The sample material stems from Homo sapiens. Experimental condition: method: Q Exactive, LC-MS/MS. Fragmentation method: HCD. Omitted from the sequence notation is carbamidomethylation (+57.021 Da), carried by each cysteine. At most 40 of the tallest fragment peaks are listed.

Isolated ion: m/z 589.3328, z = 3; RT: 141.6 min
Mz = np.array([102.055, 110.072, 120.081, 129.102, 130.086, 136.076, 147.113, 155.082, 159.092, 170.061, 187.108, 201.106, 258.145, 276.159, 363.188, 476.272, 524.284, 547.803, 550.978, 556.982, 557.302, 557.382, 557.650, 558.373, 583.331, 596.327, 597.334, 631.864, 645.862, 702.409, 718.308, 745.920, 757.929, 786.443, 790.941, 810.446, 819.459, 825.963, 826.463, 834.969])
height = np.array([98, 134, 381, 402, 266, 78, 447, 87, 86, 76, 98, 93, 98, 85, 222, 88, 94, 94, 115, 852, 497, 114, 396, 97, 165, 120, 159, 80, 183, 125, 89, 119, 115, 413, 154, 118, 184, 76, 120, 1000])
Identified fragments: 102.055 (immonium E), 129.102 (y_1-H2O+), 130.086 (y_1-NH3+), 147.113 (y_1+), 155.082 (int. PG), 258.145 (y_2-H2O+), 276.159 (y_2+), 363.188 (y_3+), 476.272 (y_4+), 556.982 (y_15+++), 583.331 (prec-H2O+++), 596.327 (b_11++), 645.862 (b_12++), 702.409 (b_13++), 745.920 (b_14++), 757.929 (y_13++), 786.443 (y_14++), 810.446 (b_15++), 825.963 (y_15-H2O++), 826.463 (y_15-NH3++), 834.969 (y_15++)
Putative peptide: PPGSEVLRIQNVLSEK [almost certain]
Modifications: none | Formula: C77H132N22O25 | Error: +1.8 ppm | Intensity explained: 63% | Cleavages seen: 8 of 15 | Order taken from the database: S4-N11